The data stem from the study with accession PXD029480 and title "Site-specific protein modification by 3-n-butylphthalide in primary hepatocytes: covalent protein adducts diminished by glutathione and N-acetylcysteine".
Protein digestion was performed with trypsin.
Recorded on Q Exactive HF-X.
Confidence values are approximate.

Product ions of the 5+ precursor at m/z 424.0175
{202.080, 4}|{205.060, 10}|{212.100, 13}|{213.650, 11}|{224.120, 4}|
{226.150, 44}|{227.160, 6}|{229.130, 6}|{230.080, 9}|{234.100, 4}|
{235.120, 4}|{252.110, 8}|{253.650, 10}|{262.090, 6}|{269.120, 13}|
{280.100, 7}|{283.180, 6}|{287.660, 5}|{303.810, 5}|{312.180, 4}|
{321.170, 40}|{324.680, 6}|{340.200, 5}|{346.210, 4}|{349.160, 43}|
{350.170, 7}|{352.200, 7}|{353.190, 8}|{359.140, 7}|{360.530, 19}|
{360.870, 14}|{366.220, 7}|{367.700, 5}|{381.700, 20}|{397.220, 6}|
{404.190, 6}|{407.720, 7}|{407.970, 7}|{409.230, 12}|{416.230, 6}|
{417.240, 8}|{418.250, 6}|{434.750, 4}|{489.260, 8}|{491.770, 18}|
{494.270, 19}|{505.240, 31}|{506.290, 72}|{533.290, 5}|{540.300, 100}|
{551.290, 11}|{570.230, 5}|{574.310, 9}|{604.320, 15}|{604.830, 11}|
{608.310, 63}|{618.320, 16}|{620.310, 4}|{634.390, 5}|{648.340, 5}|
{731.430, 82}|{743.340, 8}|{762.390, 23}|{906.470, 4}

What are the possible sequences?
GGPKPGGGPGM[Oxidation]GAPGGHPKPPHR
Match confidence: 95%
Close rivals: GGPKPGGGP[Oxidation]GMGAPGGHPKPPHR [5%]
Positional isomers that this scan does not fully resolve.

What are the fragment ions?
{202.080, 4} ?|{205.060, 10} ?|{212.100, 13} b3|{213.650, 11} ?|{224.120, 4} ?|
{226.150, 44} ?|{227.160, 6} ?|{229.130, 6} ?|{230.080, 9} ?|{234.100, 4} ?|
{235.120, 4} int(HP)|{252.110, 8} int(GGH)|{253.650, 10} y4^2|{262.090, 6} ?|{269.120, 13} ?|
{280.100, 7} ?|{283.180, 6} ?|{287.660, 5} ?|{303.810, 5} ?|{312.180, 4} y2|
{321.170, 40} ?|{324.680, 6} ?|{340.200, 5} b4|{346.210, 4} ?|{349.160, 43} int(PGGH)|
{350.170, 7} ?|{352.200, 7} ?|{353.190, 8} b9^2|{359.140, 7} int(GPGM[Oxidation])|{360.530, 19} y10^3|
{360.870, 14} ?|{366.220, 7} y6^2|{367.700, 5} ?|{381.700, 20} b10^2|{397.220, 6} ?|
{404.190, 6} ?|{407.720, 7} ?|{407.970, 7} ?|{409.230, 12} y3|{416.230, 6} ?|
{417.240, 8} ?|{418.250, 6} ?|{434.750, 4} y7^2|{489.260, 8} y4-17|{491.770, 18} y9^2|
{494.270, 19} b6|{505.240, 31} ?|{506.290, 72} y4|{533.290, 5} b7-18|{540.300, 100} y10^2|
{551.290, 11} b7|{570.230, 5} ?|{574.310, 9} int(PGGHPK)|{604.320, 15} y12^2|{604.830, 11} ?|
{608.310, 63} b8|{618.320, 16} ?|{620.310, 4} ?|{634.390, 5} y5|{648.340, 5} ?|
{731.430, 82} y6|{743.340, 8} ?|{762.390, 23} b10|{906.470, 4} ?

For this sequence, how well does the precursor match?
The error is -1.6 ppm relative to the theoretical m/z of 424.0182.

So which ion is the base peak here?
The annotation at m/z 540.300 is y10^2, which stands for the last 10 residues (PGGHPKPPHR), charge 2+.

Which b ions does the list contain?
b3, b4, b6, b7, b8, b9 and b10.